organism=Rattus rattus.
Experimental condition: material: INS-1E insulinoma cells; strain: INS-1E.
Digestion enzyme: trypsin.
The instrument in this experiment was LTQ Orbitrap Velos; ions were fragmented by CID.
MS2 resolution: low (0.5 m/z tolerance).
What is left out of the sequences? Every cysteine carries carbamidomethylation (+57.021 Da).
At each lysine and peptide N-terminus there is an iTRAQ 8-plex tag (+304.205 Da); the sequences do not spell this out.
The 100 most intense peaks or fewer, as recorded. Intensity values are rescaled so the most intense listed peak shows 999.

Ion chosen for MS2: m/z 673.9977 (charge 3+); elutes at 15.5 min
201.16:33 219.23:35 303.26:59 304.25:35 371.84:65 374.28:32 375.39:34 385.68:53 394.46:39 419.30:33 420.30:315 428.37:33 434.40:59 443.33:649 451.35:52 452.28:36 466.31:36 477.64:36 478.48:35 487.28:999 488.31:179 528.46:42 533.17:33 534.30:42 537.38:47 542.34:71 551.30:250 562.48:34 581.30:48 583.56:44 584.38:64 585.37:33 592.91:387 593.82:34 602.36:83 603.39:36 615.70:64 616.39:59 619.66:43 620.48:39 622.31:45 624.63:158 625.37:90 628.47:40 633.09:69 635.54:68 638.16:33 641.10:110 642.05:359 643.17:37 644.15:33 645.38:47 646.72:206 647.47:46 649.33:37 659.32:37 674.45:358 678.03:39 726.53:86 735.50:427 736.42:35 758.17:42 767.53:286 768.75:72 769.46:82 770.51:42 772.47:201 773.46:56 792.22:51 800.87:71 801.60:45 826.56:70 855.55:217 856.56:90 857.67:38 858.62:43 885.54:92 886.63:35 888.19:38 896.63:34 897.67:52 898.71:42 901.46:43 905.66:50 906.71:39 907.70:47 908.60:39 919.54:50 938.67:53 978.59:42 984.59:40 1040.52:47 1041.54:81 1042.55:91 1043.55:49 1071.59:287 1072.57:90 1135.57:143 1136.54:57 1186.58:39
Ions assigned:
374.28,y3
487.28,y4
602.36,y5
659.32,y6
772.47,y7
919.54,y8
1135.57,y10
800.87,y14++
420.30,b1
885.54,b5
443.33,b5++
551.30,b7++
624.63,b8++
767.53,b11++
584.38,y5-H2O
488.31,y4 iso1
603.39,y5 iso1
773.46,y7 iso1
886.63,b5 iso1
1136.54,y10 iso1
Proposed sequence: DRGHDSEM(+15.99)IGDLQAR
Probability correct: 0.99
Modified residues: oxidation on M8
Explained intensity: 39%
Backbone bonds with an ion: 8 of 14
Protein match: Rho-associated protein kinase 1 (Rock1, Q63644)
Residues: 616-630